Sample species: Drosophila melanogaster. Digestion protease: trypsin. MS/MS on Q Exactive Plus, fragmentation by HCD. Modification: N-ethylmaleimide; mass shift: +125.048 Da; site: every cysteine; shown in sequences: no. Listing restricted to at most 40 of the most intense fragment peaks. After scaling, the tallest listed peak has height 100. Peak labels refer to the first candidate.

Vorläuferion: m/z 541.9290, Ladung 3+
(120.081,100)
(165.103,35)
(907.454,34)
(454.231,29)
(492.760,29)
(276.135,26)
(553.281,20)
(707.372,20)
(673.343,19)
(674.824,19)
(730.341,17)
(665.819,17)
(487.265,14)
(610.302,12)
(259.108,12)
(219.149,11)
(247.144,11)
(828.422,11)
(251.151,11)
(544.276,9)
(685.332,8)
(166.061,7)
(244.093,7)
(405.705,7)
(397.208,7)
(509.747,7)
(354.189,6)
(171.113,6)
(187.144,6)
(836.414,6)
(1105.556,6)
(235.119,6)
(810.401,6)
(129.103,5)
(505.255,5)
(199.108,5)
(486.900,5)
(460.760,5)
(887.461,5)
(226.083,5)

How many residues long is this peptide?
14 amino acid residues.

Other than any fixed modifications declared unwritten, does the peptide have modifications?
No modifications to list.

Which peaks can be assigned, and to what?
  120.081 imm. F
  171.113 int. PT-CO
  199.108 int. PT
  226.083 int. EN-H2O
  235.119 int. PH
  244.093 int. EN
  259.108 b2-NH3+
  276.135 b2+
  405.705 y7++
  454.231 y8++
  487.265 y5+
  544.276 y10-H2O++
  553.281 y10++
  610.302 y11++
  665.819 y12-H2O++
  673.343 y6+
  674.824 y12++
  730.341 y13-NH3++
  810.401 y7+
  907.454 y8+
  1105.556 y10+

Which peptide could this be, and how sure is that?
FQENPTPHWGPGTR (0.99)

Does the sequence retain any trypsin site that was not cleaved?
None present.